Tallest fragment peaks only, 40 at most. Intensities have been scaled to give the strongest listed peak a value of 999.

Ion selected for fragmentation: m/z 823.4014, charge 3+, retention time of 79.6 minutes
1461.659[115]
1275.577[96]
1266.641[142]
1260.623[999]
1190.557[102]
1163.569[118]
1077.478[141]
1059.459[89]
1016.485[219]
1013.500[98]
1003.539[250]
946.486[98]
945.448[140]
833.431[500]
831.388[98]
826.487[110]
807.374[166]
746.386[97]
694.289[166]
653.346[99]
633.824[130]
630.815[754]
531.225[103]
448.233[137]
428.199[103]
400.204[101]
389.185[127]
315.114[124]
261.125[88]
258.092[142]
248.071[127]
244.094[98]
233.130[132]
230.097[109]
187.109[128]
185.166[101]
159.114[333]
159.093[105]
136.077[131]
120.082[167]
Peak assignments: 136.077 immonium Y, 159.093 immonium W, 230.097 int. PC(+57.02)-CO, 248.071 b2, 258.092 int. PC(+57.02), 315.114 int. PC(+57.02)G, 428.199 int. IPC(+57.02)G, 448.233 y3, 531.225 b5, 630.815 y11++, 694.289 b6, 807.374 b7, 833.431 y7, 1003.539 y9, 1077.478 b11-H2O, 1163.569 y10, 1190.557 b12-H2O, 1260.623 y11
Sequence: SC(+57.02)SPVYLGGSSIPC(+57.02)GIGTNISWR - 90%
Modifications: carbamidomethylation on C2 and carbamidomethylation on C14
Precursor error: +8.1 ppm
Backbone bonds with an ion: 9 of 22
Protein's organism: Homo sapiens
Observed mass: 2467.182 Da

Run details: In terms of species, the sample is from Homo sapiens. The sample: extract: whole proteome; method: triplex SILAC (light/medium/heavy), basic reversed-phase fractionation, Q Exactive; silac mix: light DMSO, medium lenalidomide 1 uM, heavy lenalidomide 10 uM; fraction: 21. Protease for the digest: trypsin. The method of fragmentation was HCD.